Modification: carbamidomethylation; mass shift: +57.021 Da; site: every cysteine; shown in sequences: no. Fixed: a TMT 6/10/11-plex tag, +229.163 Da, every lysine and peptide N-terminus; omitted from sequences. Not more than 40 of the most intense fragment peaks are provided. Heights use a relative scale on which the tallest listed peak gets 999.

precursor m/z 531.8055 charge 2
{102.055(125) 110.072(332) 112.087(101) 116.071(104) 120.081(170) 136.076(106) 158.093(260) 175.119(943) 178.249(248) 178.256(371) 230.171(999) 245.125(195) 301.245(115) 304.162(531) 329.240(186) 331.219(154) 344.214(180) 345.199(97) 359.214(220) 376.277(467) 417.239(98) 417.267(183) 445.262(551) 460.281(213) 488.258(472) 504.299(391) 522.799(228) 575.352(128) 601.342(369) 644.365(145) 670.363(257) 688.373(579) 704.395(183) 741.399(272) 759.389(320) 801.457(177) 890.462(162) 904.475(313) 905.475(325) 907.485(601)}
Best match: EEISLSR (0.99)
Mods: only the fixed ones; Chemical formula: C42[13C]4H80N11[15N]O16; Mass error: +4.2 ppm; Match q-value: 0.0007; Organism: Desulfitobacterium hafniense; Order not shown by the fragments: none
Assigned peaks:
102.055 → imm. E
112.087 → imm. R-NH3
158.093 → y1-NH3
175.119 → y1
230.171 → intact tag
245.125 → y2-NH3
331.219 → a1
359.214 → b1
488.258 → b2
522.799 → parent-H2O(2+)
575.352 → y5
601.342 → b3
670.363 → b4-H2O
688.373 → b4
704.395 → y6
801.457 → b5

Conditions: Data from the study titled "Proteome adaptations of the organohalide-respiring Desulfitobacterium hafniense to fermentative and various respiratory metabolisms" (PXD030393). The sample was prepared from Desulfitobacterium hafniense DCB-2. The sample: strain: DCB-2; material: cells; extract: OFF-Gel peptide fraction; fraction: 01. The digestion used trypsin. Fragmentation by HCD; spectra measured on Orbitrap Fusion Lumos.